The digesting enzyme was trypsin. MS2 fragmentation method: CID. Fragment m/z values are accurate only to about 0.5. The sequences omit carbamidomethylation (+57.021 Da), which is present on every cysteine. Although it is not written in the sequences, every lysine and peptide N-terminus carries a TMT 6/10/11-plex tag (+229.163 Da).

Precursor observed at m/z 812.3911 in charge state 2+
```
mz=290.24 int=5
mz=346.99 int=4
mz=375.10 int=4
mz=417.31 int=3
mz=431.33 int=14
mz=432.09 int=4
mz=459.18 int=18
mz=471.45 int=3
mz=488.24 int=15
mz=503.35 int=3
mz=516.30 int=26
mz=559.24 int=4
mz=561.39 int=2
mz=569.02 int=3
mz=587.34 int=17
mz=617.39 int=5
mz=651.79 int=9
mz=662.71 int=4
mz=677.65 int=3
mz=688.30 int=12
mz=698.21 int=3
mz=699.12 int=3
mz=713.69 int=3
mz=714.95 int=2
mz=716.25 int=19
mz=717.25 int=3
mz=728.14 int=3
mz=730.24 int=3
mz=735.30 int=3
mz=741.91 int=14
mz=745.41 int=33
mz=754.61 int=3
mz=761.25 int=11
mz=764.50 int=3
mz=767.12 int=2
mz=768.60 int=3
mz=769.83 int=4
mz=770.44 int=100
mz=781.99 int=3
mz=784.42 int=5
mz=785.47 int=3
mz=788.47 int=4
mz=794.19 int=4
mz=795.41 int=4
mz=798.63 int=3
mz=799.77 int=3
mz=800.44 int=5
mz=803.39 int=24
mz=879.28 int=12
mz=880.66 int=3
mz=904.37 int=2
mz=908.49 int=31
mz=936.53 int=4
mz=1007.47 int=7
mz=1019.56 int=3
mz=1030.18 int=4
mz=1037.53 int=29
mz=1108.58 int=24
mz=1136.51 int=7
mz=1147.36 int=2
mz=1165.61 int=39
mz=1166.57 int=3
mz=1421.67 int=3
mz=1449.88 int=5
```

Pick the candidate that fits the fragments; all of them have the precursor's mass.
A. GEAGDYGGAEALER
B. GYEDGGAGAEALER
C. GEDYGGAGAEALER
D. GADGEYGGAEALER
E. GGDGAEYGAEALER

Which one? E, GGDGAEYGAEALER. Matched b and y ions per candidate: 11 for A, 11 for B, 10 for C, 10 for D and 18 for E.

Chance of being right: 0.99
Fragment matches: {"y11": 1165.61, "y7": 745.41, "y8": 908.49, "y9": 1037.53, "b4": 516.30, "y10": 1108.58, "prec-18^2": 803.39, "b6": 716.25, "b3": 459.18, "b5": 587.34, "y4": 488.24, "a3": 431.33, "y6": 688.30, "b7": 879.28, "b9": 1007.47, "b10": 1136.51, "y5": 617.39, "b8": 936.53, "a5": 559.24, "y9-18": 1019.56, "b6+i": 717.25, "y11+i": 1166.57, "y3": 417.31, "a13": 1421.67}